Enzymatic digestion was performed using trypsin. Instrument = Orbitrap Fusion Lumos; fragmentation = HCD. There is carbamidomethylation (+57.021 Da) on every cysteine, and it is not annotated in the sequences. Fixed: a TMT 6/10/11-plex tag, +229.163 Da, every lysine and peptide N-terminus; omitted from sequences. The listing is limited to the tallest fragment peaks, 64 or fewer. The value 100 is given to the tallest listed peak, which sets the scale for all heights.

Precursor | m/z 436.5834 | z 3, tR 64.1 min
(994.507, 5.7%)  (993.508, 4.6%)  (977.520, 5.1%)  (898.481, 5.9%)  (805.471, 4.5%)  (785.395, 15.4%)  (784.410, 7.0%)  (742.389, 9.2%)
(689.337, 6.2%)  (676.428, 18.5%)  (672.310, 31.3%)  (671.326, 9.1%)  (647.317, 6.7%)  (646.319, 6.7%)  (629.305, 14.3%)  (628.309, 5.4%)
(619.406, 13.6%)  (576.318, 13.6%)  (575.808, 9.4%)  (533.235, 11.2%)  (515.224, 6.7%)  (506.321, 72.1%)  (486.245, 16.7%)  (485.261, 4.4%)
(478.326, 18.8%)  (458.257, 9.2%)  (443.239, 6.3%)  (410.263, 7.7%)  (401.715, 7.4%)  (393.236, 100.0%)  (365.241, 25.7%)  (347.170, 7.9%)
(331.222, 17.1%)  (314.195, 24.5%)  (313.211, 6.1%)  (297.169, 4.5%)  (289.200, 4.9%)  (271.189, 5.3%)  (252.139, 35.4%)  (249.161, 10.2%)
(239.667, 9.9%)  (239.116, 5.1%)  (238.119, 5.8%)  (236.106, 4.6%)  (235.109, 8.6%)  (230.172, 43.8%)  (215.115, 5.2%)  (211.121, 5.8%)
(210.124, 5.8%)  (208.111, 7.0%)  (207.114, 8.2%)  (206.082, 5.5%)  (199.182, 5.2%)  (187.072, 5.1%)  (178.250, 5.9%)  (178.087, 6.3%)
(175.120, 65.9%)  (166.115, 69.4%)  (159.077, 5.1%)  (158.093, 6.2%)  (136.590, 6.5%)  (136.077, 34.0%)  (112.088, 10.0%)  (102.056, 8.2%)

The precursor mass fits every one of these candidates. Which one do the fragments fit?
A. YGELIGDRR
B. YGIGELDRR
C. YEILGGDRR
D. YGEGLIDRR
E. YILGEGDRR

YILGEGDRR (E). The counts of b and y ions that match are 8 for A, 6 for B, 8 for C, 6 for D and 13 for E.

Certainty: secure
Peak identities:
- y1, 175.120
- y2, 331.222
- y2++, 166.115
- y4++, 252.139
- y6, 689.337
- y7++, 401.715
- y8++, 458.257
- b1, 393.236
- b2, 506.321
- b3, 619.406
- b4, 676.428
- b5, 805.471
- b7, 977.520
- y1-NH3, 158.093
- y2-H2O, 313.211
- y2-NH3, 314.195
- y3-NH3++, 215.115
- y4-H2O, 485.261
- y4-NH3, 486.245
- y6-H2O, 671.326
- y6-NH3, 672.310
- y7-H2O, 784.410
- y7-NH3, 785.395
- y8-NH3, 898.481
- a1, 365.241
- a2, 478.326
- internal GE-CO, 159.077
- internal GE, 187.072
- immonium E, 102.056
- immonium R-NH3, 112.088
- immonium Y, 136.077
- cleaved tag, 230.172